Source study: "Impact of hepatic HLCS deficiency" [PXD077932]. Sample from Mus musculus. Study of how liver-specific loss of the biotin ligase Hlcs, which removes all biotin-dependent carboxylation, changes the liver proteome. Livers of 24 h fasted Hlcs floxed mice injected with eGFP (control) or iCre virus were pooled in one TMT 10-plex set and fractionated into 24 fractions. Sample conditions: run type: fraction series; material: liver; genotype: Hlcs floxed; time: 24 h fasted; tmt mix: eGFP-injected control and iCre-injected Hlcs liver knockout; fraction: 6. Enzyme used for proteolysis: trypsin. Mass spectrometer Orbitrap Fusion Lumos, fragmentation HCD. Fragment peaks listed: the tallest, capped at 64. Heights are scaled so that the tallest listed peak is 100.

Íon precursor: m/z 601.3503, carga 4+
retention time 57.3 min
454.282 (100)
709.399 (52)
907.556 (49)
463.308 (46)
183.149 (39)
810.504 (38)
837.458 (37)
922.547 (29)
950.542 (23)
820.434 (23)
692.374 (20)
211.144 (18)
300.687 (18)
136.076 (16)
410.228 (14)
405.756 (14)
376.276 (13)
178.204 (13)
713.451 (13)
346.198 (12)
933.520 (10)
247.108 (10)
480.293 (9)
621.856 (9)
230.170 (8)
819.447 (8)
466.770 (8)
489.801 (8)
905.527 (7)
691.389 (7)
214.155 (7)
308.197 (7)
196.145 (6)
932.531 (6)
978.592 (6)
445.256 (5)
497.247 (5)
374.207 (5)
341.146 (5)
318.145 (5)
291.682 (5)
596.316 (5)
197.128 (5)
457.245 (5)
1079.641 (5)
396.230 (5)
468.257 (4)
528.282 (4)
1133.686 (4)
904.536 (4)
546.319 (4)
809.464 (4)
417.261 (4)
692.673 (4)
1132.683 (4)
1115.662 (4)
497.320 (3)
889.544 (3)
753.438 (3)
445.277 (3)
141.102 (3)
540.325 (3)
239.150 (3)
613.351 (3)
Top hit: QLVRPDQLPIYTAPPLHSK[TMT6plex] (confidence 99%)
Molecular formula: C108[13C]4H181N28[15N]O29
Precursor error: +1.5 ppm
Protein's organism: Mus musculus
Neutral mass: 2401.372 Da
Residues the ladder does not order: Q1-R4, P5-D6, P9-I10
Matched peaks: y6++ = 454.282 | b6 = 709.399 | y6 = 907.556 | y2 = 463.308 | int. LP-CO = 183.149 | y5 = 810.504 | b7 = 837.458 | a8 = 922.547 | b8 = 950.542 | b7-NH3 = 820.434 | b6-NH3 = 692.374 | int. LP = 211.144 | y3++ = 300.687 | Y immonium = 136.076 | b7-H2O++ = 410.228 | y5++ = 405.756 | y1 = 376.276 | y4 = 713.451 | b6-H2O++ = 346.198 | b8-NH3 = 933.520 | b4-NH3 = 480.293 | y9++ = 621.856 | cleaved tag = 230.170 | b7-H2O = 819.447 | b8-H2O++ = 466.770 | y7++ = 489.801 | b6-H2O = 691.389 | a2 = 214.155 | int. PPL = 308.197 | b8-H2O = 932.531 | y7 = 978.592 | int. PPLH = 445.256 | int. RPDQ = 497.247 | int. PIY = 374.207 | int. PDQ = 341.146 | y3-H2O++ = 291.682 | y8 = 1079.641 | int. VRPD = 468.257 | a7 = 809.464 | b4 = 497.320 | y6-H2O = 889.544 | y6-H2O++ = 445.277 | y8++ = 540.325